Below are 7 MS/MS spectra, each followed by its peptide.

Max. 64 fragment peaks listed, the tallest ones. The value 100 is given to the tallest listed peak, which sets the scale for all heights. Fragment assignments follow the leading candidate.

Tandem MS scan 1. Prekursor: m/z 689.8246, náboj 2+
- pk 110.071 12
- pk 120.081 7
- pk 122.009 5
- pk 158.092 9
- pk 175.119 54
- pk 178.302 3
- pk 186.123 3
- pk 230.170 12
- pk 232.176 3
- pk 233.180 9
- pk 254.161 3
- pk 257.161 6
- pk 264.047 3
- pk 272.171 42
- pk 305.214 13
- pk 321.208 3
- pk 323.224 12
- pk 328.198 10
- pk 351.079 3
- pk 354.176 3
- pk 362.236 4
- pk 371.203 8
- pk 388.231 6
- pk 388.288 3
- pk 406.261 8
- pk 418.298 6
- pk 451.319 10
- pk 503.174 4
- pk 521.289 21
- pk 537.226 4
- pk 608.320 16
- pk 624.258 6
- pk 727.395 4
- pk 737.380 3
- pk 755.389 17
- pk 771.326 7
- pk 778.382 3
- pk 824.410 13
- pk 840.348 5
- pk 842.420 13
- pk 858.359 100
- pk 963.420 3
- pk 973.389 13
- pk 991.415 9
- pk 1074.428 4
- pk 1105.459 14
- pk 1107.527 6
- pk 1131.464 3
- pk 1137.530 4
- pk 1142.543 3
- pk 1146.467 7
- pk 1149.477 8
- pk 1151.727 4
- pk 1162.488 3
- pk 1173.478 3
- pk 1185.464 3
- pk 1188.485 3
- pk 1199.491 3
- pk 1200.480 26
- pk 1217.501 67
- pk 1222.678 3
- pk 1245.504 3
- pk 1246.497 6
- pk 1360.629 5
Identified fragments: 120.081 = imm F | 158.092 = y1-NH3+ | 175.119 = y1+ | 257.161 = y2-NH3+ | 264.047 = internal C[+45.9877]N | 305.214 = whole tag | 351.079 = internal SC[+45.9877]N | 371.203 = y3-NH3+ | 388.231 = y3+ | 406.261 = b1+ | 521.289 = b2+ | 537.226 = y4+ | 608.320 = b3+ | 624.258 = y5+ | 727.395 = a4+ | 737.380 = b4-H2O+ | 755.389 = b4+ | 771.326 = y6+ | 824.410 = b5-H2O+ | 840.348 = y7-H2O+ | 842.420 = b5+ | 858.359 = y7+ | 963.420 = a6+ | 973.389 = y8+ | 991.415 = b6+ | 1105.459 = b7+
Peptide call: [+304.2071]-TDSFSC[+45.9877]NVR
Probability correct: 0.90
Close rivals: none in contention

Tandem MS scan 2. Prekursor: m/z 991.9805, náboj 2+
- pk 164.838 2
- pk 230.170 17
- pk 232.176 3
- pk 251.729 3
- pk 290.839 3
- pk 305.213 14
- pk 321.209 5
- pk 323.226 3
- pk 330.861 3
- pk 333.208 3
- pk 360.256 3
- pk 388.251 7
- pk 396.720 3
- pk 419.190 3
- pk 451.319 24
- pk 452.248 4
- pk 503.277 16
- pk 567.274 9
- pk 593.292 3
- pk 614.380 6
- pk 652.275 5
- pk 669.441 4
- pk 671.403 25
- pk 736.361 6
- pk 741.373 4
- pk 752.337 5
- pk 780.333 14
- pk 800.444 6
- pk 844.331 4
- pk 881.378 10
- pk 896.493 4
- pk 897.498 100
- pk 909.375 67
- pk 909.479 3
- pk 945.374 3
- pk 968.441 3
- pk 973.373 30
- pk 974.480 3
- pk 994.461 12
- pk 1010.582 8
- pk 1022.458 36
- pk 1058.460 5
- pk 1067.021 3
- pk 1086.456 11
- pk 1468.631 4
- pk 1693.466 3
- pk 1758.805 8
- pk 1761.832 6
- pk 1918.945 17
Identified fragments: 305.213 = whole tag | 451.319 = y1+ | 452.248 = b1+ | 503.277 = b2-CH4SO+ | 567.274 = b2+ | 614.380 = y2+ | 652.275 = b3-CH4SO+ | 671.403 = y3+ | 780.333 = b4-CH4SO+ | 800.444 = y4+ | 844.331 = b4+ | 897.498 = y5+ | 909.375 = b5-CH4SO+ | 945.374 = a5+ | 973.373 = b5+ | 1010.582 = y6+ | 1022.458 = b6-CH4SO+ | 1058.460 = a6+ | 1086.456 = b6+ | 1468.631 = b10-CH4SO+
Peptide call: [+304.2071]-M[+15.9949]DC[+45.9877]QEIPEGYK[+304.2071]
Probability correct: 0.90
Close rivals: none in contention
Protein: Filamin-B (Flnb, Q80X90)

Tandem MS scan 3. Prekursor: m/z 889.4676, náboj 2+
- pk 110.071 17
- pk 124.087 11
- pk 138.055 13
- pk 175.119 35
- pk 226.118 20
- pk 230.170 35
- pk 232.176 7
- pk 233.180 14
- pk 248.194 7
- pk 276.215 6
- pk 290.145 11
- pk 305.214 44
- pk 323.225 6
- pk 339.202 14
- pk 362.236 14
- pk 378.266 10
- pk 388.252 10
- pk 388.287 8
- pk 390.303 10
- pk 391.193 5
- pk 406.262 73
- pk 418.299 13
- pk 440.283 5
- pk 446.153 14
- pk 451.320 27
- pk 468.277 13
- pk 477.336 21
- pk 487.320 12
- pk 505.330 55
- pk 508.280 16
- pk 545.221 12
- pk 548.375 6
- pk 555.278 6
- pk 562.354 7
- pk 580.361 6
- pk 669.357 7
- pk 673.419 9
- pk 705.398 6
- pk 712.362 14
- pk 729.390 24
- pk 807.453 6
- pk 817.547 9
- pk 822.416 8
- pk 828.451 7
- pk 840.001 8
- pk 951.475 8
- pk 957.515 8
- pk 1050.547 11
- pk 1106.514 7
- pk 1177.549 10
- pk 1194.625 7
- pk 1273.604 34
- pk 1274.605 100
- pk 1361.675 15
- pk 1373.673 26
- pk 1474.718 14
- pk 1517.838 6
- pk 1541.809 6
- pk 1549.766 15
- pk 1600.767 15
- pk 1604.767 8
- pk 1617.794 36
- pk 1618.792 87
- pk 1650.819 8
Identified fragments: 175.119 = y1+ | 305.214 = whole tag | 339.202 = internal PQL | 378.266 = a1+ | 391.193 = y3+ | 406.262 = b1+ | 446.153 = internal PAC[+45.9877]Q | 477.336 = a2+ | 487.320 = b2-H2O+ | 505.330 = b2+ | 545.221 = internal PAC[+45.9877]QV | 555.278 = internal PQLSE | 673.419 = b4+ | 712.362 = y6-NH3+ | 729.390 = y6+ | 822.416 = b5+ | 828.451 = y7+ | 1273.604 = y11+
Peptide call: [+304.2071]-TVPAC[+45.9877]QVPQLSER
Probability correct: 0.90
Close rivals: none in contention
Protein: Ribonuclease P protein subunit p38 (Rpp38, Q80UU2)

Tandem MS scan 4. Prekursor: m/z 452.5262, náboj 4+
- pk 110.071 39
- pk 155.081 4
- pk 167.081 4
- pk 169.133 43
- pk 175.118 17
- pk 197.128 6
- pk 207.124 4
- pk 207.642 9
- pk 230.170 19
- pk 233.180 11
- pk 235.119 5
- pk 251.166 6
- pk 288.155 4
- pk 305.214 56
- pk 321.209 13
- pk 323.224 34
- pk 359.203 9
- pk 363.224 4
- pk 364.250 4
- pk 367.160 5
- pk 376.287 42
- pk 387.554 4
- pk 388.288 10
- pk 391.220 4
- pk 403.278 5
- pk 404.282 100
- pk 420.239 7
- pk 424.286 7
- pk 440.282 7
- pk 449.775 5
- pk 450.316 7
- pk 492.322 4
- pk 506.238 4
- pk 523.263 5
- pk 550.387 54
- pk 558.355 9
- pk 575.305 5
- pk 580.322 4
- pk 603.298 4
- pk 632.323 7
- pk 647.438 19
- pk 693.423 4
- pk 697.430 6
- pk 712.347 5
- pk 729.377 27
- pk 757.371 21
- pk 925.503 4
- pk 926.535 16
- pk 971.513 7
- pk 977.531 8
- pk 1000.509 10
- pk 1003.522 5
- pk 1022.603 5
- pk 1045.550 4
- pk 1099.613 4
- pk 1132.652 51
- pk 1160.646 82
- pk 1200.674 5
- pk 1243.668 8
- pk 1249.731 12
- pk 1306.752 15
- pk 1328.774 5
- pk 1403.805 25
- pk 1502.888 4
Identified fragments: 110.071 = imm H | 155.081 = internal PG | 169.133 = internal PV-CO | 197.128 = internal PV | 207.124 = internal PH-CO | 235.119 = internal PH | 305.214 = whole tag | 367.160 = internal PGPD | 376.287 = a1+ | 387.554 = b8+++ | 391.220 = internal RPH | 404.282 = b1+ | 523.263 = internal PGPDR | 550.387 = y2+ | 558.355 = b3+ | 603.298 = internal PDRPH | 647.438 = y3+ | 926.535 = b6+ | 1132.652 = a8+ | 1160.646 = b8+ | 1249.731 = y8+ | 1306.752 = y9+ | 1403.805 = y10+
Peptide call: [TMTpro]-VPGPDRPHPVK[TMTpro]
Probability correct: 0.95
Close rivals: none in contention
Error: -0.2 ppm | Share of listed intensity explained: 64%

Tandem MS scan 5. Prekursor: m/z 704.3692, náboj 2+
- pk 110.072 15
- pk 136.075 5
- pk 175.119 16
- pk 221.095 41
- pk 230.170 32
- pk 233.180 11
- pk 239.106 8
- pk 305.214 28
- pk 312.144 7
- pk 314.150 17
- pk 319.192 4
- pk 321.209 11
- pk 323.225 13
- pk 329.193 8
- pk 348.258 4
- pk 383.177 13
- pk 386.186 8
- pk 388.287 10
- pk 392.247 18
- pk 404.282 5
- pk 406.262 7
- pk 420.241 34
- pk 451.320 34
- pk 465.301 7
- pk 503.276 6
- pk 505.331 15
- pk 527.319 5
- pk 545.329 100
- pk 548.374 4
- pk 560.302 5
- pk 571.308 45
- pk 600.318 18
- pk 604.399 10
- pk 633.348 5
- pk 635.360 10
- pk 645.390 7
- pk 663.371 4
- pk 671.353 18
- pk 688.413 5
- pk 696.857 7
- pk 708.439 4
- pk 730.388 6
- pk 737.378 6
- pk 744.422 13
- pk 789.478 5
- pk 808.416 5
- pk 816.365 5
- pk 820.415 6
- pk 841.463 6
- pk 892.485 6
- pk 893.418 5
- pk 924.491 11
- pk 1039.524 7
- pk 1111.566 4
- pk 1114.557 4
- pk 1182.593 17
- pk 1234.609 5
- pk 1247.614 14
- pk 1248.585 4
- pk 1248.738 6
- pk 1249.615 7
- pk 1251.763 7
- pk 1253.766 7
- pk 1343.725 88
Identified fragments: 305.214 = whole tag | 392.247 = a1+ | 420.241 = b1+ | 451.320 = y1+ | 503.276 = b2-CH4SO+ | 560.302 = b3-CH4SO+ | 600.318 = y2+ | 671.353 = y3+ | 737.378 = b4+ | 744.422 = b5-CH4SO+ | 808.416 = b5+ | 841.463 = y5+ | 893.418 = b6-CH4SO+ | 924.491 = y6-CH4SO+
Peptide call: [+304.2071]-DM[+15.9949]GLAC[+45.9877]K[+304.2071]
Probability correct: 0.90
Close rivals: none in contention
Protein: Cytochrome c oxidase assembly factor 7 (Coa7, Q921H9)

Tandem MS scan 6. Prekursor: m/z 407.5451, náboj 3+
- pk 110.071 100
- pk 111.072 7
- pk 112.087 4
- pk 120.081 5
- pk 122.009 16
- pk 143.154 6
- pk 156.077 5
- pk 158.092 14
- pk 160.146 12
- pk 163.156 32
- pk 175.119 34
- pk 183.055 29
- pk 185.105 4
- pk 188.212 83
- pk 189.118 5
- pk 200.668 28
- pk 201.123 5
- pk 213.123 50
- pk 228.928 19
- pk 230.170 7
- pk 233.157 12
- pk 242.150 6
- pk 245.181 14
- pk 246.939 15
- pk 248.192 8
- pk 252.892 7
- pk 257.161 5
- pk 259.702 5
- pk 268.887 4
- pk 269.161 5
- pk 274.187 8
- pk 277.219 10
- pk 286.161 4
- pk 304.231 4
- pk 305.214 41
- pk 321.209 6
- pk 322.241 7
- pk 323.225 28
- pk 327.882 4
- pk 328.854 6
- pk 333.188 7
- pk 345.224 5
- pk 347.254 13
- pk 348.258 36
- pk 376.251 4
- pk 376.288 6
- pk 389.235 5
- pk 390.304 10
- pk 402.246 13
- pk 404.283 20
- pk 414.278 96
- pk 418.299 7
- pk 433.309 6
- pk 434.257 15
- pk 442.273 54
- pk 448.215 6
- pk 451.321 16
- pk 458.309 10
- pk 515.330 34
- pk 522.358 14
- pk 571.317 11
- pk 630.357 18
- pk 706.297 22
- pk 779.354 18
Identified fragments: 110.071 = imm H | 112.087 = imm R-NH3 | 158.092 = y1-NH3+ | 175.119 = y1+ | 257.161 = y2-NH3+ | 274.187 = y2+ | 305.214 = whole tag | 402.246 = y3+ | 414.278 = a1+ | 442.273 = b1+ | 515.330 = y4+ | 630.357 = y5+ | 706.297 = b3+ | 779.354 = y6+
Peptide call: [+304.2071]-HC[+45.9877]DLQVR
Probability correct: 0.90
Close rivals: none in contention
Protein: Eukaryotic translation initiation factor 3 subunit A (Eif3a, P23116)

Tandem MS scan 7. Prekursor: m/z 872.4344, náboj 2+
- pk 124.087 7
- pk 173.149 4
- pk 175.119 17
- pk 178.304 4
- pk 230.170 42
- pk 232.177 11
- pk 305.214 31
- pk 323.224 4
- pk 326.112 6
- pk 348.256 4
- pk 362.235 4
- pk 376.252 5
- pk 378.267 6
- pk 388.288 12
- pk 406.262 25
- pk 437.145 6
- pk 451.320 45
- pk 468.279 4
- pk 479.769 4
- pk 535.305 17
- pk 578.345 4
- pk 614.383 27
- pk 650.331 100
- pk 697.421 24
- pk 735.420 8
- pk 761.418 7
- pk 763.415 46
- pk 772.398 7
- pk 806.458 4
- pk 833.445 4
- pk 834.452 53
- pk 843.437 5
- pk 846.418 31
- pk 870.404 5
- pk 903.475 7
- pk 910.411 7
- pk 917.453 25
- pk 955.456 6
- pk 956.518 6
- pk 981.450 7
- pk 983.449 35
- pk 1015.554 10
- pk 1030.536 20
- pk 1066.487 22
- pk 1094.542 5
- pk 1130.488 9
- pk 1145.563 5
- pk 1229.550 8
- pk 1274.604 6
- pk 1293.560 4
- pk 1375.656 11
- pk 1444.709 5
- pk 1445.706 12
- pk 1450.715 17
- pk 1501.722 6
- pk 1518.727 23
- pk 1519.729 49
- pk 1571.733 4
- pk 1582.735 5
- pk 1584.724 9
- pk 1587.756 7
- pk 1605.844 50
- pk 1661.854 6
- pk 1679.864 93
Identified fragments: 305.214 = whole tag | 378.267 = a1+ | 406.262 = b1+ | 451.320 = y1+ | 535.305 = b2+ | 614.383 = y2+ | 650.331 = b3+ | 697.421 = y3-CH4SO+ | 735.420 = a4+ | 761.418 = y3+ | 763.415 = b4+ | 806.458 = a5+ | 834.452 = b5+ | 846.418 = y4-CH4SO+ | 910.411 = y4+ | 917.453 = y5-CH4SO+ | 955.456 = a6+ | 981.450 = y5+ | 983.449 = b6+ | 1030.536 = y6-CH4SO+ | 1066.487 = b7-CH4SO+ | 1094.542 = y6+ | 1130.488 = b7+ | 1145.563 = y7-CH4SO+ | 1229.550 = b8-CH4SO+ | 1274.604 = y8-CH4SO+
Peptide call: [+304.2071]-TEDLAC[+45.9877]M[+15.9949]YK[+304.2071]
Probability correct: 0.90
Close rivals: none in contention

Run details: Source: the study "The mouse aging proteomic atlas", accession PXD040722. The biological source of the sample is Mus musculus. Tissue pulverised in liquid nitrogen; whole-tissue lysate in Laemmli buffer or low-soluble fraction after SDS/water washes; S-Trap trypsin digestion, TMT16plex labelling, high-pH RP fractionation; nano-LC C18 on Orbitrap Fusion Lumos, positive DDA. Digestion enzyme: trypsin. Instrument = Orbitrap Fusion Lumos.